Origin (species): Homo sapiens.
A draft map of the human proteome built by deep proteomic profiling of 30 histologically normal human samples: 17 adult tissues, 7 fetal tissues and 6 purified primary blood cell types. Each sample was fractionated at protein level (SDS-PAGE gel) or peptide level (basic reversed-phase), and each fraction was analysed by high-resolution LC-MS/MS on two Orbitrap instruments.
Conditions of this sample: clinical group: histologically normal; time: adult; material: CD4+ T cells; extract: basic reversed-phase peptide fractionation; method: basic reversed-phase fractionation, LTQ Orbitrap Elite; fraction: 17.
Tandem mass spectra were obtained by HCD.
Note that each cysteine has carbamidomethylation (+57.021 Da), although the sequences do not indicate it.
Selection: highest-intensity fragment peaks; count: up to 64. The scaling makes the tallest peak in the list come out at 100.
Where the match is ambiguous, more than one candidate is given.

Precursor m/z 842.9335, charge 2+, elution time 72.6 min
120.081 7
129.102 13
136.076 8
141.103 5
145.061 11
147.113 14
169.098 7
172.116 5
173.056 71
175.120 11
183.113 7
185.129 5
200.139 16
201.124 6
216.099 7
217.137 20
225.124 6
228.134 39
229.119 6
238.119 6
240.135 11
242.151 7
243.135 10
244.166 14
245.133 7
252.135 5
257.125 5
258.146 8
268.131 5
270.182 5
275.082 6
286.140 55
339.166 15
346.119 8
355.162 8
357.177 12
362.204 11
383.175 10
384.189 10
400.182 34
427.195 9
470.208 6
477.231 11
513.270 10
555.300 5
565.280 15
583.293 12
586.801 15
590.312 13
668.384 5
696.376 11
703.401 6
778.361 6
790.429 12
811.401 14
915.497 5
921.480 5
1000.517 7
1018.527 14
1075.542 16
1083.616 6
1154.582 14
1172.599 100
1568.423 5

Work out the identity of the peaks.
y1-H2O (129.10), a1 (145.06), y1 (147.11), b1 (173.06), internal SL-H2O (183.11), internal IN-CO (200.14), internal SL (201.12), internal NT (216.10), internal IN (228.13), internal ID (229.12), internal PGP (252.14), a2 (258.15), b2-H2O (268.13), b2 (286.14), y3 (362.20), internal PGPM (383.18), b3 (400.18), internal PGPMS (470.21), y4 (477.23), b4 (513.27), internal PGPMSL (583.29), y11++ (586.80), y5 (590.31), y6 (703.40), y7 (790.43), y8 (921.48), y9-H2O (1000.52), y9 (1018.53), y10 (1075.54), y11-H2O (1154.58), y11 (1172.60)

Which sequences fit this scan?
1. [Carbamyl]-EINLPGPMSLIDNTK	almost certain